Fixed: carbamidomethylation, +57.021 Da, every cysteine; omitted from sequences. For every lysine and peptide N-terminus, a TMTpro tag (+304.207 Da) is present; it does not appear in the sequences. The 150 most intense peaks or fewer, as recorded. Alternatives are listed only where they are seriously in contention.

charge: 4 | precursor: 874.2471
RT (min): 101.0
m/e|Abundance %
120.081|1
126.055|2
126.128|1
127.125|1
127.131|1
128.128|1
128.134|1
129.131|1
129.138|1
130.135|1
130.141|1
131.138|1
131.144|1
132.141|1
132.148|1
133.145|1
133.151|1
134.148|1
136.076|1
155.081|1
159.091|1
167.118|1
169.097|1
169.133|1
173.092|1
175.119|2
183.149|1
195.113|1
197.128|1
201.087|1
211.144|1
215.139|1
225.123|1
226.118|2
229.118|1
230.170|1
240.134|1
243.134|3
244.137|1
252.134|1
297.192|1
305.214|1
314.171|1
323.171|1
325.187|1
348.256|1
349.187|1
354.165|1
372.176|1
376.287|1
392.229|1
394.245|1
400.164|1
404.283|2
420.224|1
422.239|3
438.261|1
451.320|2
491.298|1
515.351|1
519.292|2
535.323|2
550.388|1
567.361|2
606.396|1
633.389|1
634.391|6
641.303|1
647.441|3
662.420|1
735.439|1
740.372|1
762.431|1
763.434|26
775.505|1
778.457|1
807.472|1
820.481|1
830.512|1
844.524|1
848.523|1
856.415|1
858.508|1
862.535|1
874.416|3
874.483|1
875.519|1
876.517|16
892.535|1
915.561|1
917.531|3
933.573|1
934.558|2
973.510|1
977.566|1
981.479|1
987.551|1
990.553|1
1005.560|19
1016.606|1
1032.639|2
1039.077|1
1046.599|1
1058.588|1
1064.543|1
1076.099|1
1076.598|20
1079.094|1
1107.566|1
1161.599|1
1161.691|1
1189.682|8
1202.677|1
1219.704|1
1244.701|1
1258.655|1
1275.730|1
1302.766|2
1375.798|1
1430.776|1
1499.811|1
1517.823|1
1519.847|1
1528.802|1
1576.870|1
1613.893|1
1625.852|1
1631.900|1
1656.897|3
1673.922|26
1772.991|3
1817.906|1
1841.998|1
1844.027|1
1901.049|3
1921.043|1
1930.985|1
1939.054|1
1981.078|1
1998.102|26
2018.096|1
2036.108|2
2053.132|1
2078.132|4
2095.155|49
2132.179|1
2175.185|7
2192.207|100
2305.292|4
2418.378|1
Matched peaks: 126.13 tag reporter | 127.13 tag reporter | 127.13 tag reporter | 128.13 tag reporter | 128.13 tag reporter | 129.13 tag reporter | 129.14 tag reporter | 130.14 tag reporter | 130.14 tag reporter | 131.14 tag reporter | 131.14 tag reporter | 132.14 tag reporter | 132.15 tag reporter | 133.15 tag reporter | 133.15 tag reporter | 134.15 tag reporter | 155.08 internal-PG | 159.09 imm(W) | 167.12 internal-PP-CO | 169.13 internal-VP-CO | 173.09 internal-EA-CO | 175.12 y1 | 183.15 internal-LP-CO | 195.11 internal-PP | 197.13 internal-VP | 201.09 internal-EA | 211.14 internal-LP | 215.14 internal-EL-CO | 225.12 internal-EL-H2O | 226.12 internal-PGA | 229.12 internal-VE | 243.13 internal-EL | 244.14 internal-EL isotope | 252.13 internal-PPG | 305.21 cleaved tag | 314.17 internal-LEA | 323.17 internal-PPGA | 325.19 internal-PGAV | 349.19 internal-PPPG | 354.17 internal-ELE-H2O | 372.18 internal-ELE | 376.29 a1 | 404.28 b1 | 420.22 internal-PPPGA | 422.24 internal-PPGAV | 519.29 internal-PPPGAV | 535.32 b2 | 567.36 y5 | 606.40 a3 | 634.39 b3 | 735.44 a4 | 763.43 b4 | 820.48 y8-NH3 | 848.52 a5 | 858.51 b5-H2O | 876.52 b5 | 917.53 y9-NH3 | 934.56 y9 | 977.57 a6 | 987.55 b6-H2O | 990.55 y21-H2O++ | 1005.56 b6 | 1016.61 y10-NH3 | 1039.08 y22-H2O++ | 1058.59 b7-H2O | 1076.60 b7 | 1161.69 a8 | 1189.68 b8 | 1202.68 y11-NH3 | 1219.70 y11 | 1302.77 b9 | 1375.80 y13 | 1519.85 y15 | 1576.87 y16 | 1656.90 y17-NH3 | 1673.92 y17 | 1772.99 y18 | 1844.03 y19 | 1901.05 y20 | 1981.08 y21-NH3 | 1998.10 y21 | 2078.13 y22-NH3 | 2095.16 y22 | 2175.19 y23-NH3 | 2192.21 y23 | 2305.29 y24 | 2418.38 y25
Assignment: VMVELEALLPPPGAVPGGSGVWVPGGRPPVVR, 99%
Modified residues: only the fixed ones; Precursor error: -0.3 ppm; Bond coverage: 22 of 31; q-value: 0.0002; Precursor neutral mass: 3492.959 Da; Order not shown by the fragments: G18-S19, G20-V21, W22-V23, P24-R27, P28-V31

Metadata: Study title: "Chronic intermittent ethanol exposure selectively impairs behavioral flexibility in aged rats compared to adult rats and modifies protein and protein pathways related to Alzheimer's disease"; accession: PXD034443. The specimen is from Rattus norvegicus. Recorded for this sample: material: hippocampus; time: young adult (8 weeks old at start); tmt mix: ethanol gavage and water gavage rats; fraction: 16. The proteins were cleaved with trypsin. MS used: Q Exactive HF.